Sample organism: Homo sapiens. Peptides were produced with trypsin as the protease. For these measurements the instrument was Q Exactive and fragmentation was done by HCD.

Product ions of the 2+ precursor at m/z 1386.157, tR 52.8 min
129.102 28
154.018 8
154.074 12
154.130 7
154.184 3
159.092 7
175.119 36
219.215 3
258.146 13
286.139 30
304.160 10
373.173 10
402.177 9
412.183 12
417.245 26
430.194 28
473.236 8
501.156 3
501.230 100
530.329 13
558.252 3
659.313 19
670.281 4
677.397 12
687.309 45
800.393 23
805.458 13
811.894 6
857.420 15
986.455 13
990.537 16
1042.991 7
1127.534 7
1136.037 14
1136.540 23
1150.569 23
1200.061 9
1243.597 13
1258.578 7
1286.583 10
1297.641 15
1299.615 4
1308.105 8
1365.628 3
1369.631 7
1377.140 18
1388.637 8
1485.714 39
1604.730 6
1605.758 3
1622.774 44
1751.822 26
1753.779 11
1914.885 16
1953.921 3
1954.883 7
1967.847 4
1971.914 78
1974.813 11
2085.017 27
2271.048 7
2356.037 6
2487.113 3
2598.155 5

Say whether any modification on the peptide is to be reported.
Yes, carbamidomethylation on the N-terminus and carbamidomethylation on C15.

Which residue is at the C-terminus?
R, arginine.

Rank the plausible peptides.
* [Carbamidomethyl]-VESGAWIGYEHTSFC[Carbamidomethyl]GQQFILER (0.90)

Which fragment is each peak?
y(1) = 175.119; y(2) = 304.160; y(3) = 417.245; y(4) = 530.329; y(5) = 677.397; y(6) = 805.458; y(8) = 990.537; y(9) = 1150.569; y(10) = 1297.641; y(12) = 1485.714; y(13) = 1622.774; y(13)++ = 811.894; y(14) = 1751.822; y(15) = 1914.885; y(16) = 1971.914; y(16)++ = 986.455; y(17)++ = 1042.991; y(18) = 2271.048; y(18)++ = 1136.037; y(20)++ = 1200.061; y(21)++ = 1243.597; y(22)++ = 1308.105; b(2) = 286.139; b(3) = 373.173; b(4) = 430.194; b(5) = 501.230; b(6) = 687.309; b(7) = 800.393; b(8) = 857.420; b(11) = 1286.583; y(13)-NH3 = 1605.758; y(16)-NH3 = 1954.883; y(18)-NH3++ = 1127.534; y(22)-NH3 = 2598.155; b(4)-H2O = 412.183; b(12)-H2O = 1369.631; a(1) = 129.102; a(2) = 258.146; a(5) = 473.236; a(6) = 659.313; a(11) = 1258.578; precursor-H2O++ = 1377.140; SGAW internal = 402.177; W immonium = 159.092; y(18)++ isotope = 1136.540